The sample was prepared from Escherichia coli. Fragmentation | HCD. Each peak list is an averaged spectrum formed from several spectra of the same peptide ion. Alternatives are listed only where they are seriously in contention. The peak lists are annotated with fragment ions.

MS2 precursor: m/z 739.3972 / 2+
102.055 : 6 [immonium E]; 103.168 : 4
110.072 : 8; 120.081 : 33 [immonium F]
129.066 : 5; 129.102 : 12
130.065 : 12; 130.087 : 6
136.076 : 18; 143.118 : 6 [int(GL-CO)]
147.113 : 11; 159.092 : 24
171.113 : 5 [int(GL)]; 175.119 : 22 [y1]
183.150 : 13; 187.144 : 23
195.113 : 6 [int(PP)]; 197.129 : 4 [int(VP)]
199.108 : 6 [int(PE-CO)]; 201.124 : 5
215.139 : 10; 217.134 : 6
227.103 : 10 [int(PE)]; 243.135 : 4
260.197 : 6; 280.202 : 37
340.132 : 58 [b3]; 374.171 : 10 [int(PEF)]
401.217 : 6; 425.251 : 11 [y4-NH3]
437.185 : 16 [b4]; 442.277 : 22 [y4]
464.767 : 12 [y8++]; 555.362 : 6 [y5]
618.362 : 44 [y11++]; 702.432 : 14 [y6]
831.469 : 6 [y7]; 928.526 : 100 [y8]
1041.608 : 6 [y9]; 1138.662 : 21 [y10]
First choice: C(+39.99)VPPLPEFLPGLR
Confidence in the match: 99%
Modified residues: cyclised carbamidomethylation on C1 | Bond coverage: 9 of 12 | Protein match: Glutamate-1-semialdehyde 2,1-aminomutase (hemL, P23893) | Order not shown by the fragments: C1-V2, P10-L12